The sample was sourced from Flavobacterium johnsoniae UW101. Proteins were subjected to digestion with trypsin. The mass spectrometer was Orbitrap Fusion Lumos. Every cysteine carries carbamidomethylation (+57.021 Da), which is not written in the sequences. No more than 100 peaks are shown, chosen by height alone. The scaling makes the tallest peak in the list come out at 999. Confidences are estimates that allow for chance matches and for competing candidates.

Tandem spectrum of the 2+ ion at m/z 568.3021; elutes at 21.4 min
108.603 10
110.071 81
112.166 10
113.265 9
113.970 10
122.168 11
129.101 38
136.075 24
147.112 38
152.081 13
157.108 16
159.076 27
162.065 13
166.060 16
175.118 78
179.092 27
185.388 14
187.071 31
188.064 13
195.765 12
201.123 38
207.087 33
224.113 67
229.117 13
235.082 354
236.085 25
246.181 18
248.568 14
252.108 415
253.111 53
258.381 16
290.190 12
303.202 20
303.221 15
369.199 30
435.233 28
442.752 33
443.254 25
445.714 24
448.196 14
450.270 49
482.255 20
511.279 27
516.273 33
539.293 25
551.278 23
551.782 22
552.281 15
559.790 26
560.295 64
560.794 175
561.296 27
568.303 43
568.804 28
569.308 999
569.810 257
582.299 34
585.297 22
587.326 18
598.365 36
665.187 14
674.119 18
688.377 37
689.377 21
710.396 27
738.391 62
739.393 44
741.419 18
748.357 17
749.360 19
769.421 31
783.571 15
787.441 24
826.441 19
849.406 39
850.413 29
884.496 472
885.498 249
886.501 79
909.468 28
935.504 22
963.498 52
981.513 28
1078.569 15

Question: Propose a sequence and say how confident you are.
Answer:
1) NHPVTHFGVK	0.99

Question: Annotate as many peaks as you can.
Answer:
m/z 884.496: y8
m/z 252.108: b2
m/z 235.082: b2-17
m/z 885.498: y8 M+1
m/z 110.071: Imm-H
m/z 886.501: y8 M+2
m/z 224.113: a2
m/z 253.111: b2 M+1
m/z 450.270: y4
m/z 568.303: parent(2+)
m/z 147.112: y1
m/z 129.101: y1-18
m/z 201.123: int. VT
m/z 688.377: y6
m/z 582.299: int. PVTHF
m/z 442.752: y8(2+)
m/z 568.804: parent(2+) M+1
m/z 435.233: int. HPVT
m/z 511.279: y9(2+)
m/z 559.790: parent-17(2+)
m/z 236.085: b2-17 M+1
m/z 443.254: y8(2+) M+1
m/z 787.441: y7
m/z 445.714: b8(2+)
m/z 689.377: y6 M+1
m/z 303.202: y3
m/z 246.181: y2
m/z 587.326: y5

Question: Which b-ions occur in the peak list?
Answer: b2 and b8.